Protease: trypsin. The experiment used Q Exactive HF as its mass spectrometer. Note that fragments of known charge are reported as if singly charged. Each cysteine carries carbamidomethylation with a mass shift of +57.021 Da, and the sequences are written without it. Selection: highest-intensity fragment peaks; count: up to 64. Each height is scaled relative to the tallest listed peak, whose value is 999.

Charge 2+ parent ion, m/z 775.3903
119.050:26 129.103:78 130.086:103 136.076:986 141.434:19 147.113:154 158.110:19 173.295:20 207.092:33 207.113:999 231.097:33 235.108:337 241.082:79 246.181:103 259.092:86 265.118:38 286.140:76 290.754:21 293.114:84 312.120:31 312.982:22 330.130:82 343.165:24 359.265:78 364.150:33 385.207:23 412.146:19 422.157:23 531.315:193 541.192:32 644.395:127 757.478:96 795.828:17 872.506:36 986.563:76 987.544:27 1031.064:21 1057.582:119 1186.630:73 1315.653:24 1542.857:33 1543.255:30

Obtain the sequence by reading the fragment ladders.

Precursor: m/z 775.3903; charge: 2+; neutral mass: 1548.766 Da.

For the y series, read from the C-terminus and start from water plus a proton (19.018):
y1 147.113: +128.095 = K
y2 246.181: +99.068 = V
y3 359.265: +113.084 = L/I
y5 531.315: +172.050 = a gap that fits D + G (order open)
y6 644.395: +113.080 = L/I
y7 757.478: +113.083 = L/I
y8 872.506: +115.028 = D
y9 986.563: +114.057 = N
y10 1057.582: +71.019 = A
y11 1186.630: +129.048 = E
y12 1315.653: +129.023 = E
Gap between the last y ion and the whole peptide (MH+): 234.12 = a gap that fits A + Y, or F + S, or H + P (order open)

Reading from the N-terminal end, the b series starts at a proton (1.007):
b2 235.108: +234.101 = a gap that fits A + Y, or F + S, or H + P (order open)
b3 364.150: +129.042 = E

These singly charged ions give only part of the sequence: {234.101}EEANDLL{172.050}LVK. Leu and Ile weigh the same, so both are written L.

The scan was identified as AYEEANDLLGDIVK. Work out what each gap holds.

234.101 Da is AY, whose residues add up to 234.100.
172.050 Da is GD, whose residues add up to 172.048.
The whole peptide comes to 1548.767 Da, against 1548.766 measured.

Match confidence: 99%
Identified fragments:
147.113 y_1 +K
246.181 y_2 +V
359.265 y_3 +I
531.315 y_5 +GD
644.395 y_6 +L
757.478 y_7 +L
872.506 y_8 +D
986.563 y_9 +N
1057.582 y_10 +A
1186.630 y_11 +E
1315.653 y_12 +E
235.108 b_2 +AY
364.150 b_3 +E
129.103 y_1-18
130.086 y_1-17
207.113 a_2
231.097 internal EE-28
241.082 internal EE-18
259.092 internal EE
265.118 internal YE-28
286.140 internal LGD
293.114 internal YE
312.120 internal EEA-18
330.130 internal EEA
385.207 internal GDIV
422.157 internal YEE
136.076 Y immonium